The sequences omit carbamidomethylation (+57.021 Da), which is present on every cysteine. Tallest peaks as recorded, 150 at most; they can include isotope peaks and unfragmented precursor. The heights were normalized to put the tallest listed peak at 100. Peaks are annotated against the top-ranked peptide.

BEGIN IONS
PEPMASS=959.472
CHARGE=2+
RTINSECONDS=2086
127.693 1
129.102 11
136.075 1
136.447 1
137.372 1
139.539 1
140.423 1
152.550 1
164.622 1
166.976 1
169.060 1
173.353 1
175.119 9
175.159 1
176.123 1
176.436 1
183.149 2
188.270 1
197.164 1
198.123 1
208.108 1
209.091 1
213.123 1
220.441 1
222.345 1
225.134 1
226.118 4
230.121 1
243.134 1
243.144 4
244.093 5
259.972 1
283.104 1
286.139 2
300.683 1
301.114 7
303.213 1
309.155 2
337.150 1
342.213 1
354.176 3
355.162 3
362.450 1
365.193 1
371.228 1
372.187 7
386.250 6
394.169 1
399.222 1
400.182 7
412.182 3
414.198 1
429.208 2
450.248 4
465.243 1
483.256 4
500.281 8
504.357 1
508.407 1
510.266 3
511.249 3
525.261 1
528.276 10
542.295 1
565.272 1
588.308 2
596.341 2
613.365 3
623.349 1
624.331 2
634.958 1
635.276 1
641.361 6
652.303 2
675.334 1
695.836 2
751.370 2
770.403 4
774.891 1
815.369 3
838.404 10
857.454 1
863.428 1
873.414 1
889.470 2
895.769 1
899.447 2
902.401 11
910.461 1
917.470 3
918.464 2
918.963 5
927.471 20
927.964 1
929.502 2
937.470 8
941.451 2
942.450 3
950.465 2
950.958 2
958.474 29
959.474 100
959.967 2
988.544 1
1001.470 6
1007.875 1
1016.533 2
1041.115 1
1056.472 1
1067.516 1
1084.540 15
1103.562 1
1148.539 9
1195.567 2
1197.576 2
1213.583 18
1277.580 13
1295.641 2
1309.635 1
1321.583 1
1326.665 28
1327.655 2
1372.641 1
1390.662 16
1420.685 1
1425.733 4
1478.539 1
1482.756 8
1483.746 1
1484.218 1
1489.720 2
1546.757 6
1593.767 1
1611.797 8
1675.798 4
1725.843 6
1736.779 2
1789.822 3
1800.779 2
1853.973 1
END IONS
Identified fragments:
  175.119 y1+
  303.213 y2+
  450.248 y3+
  565.272 y4+
  652.303 y5+
  815.369 y6+
  902.401 y7+
  1001.470 y8+
  1148.539 y9+
  1277.580 y10+
  1390.662 y11+
  695.836 y11++
  1489.720 y12+
  1546.757 y13+
  1675.798 y14+
  838.404 y14++
  1789.822 y15+
  243.144 b2+
  372.187 b3+
  429.208 b4+
  528.276 b5+
  641.361 b6+
  770.403 b7+
  917.470 b8+
  1016.533 b9+
  1103.562 b10+
  386.250 y3-CH4SO+
  588.308 y5-CH4SO+
  635.276 y5-NH3+
  751.370 y6-CH4SO+
  937.470 y8-CH4SO+
  1084.540 y9-CH4SO+
  1213.583 y10-CH4SO+
  1326.665 y11-CH4SO+
  1372.641 y11-H2O+
  1425.733 y12-CH4SO+
  1482.756 y13-CH4SO+
  1611.797 y14-CH4SO+
  1725.843 y15-CH4SO+
  225.134 b2-H2O+
  226.118 b2-NH3+
  354.176 b3-H2O+
  355.162 b3-NH3+
  412.182 b4-NH3+
  510.266 b5-H2O+
  511.249 b5-NH3+
  623.349 b6-H2O+
  624.331 b6-NH3+
  500.281 a5+
  613.365 a6+
  889.470 a8+
  988.544 a9+
  927.471 precursor-CH4SO++
  950.465 precursor-H2O++
  959.474 precursor++
  243.134 IE internal
  244.093 NE internal
  283.104 NEG-H2O internal
  286.139 EGV internal
  301.114 NEG internal
  399.222 EGVI internal
  400.182 NEGV internal
  136.075 immonium Y
  176.123 y1+ isotope
Proposed peptide: KNEGVIEFVSYSDM[+15.9949]KR
Assignment confidence: firm
Formula: C83H132N22O28S; Monoisotopic mass: 1916.9302 Da; Intensity explained: 77%; Backbone bonds with an ion: 15 of 15; Protein's organism: Homo sapiens; Order taken from the database: none

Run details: The sample under study is from Homo sapiens. Sample conditions: clinical group: histologically normal; time: fetal; material: testis; extract: basic reversed-phase peptide fractionation; method: basic reversed-phase fractionation, LTQ Orbitrap Elite; fraction: 03. Digest: trypsin. Fragment ions were generated by HCD.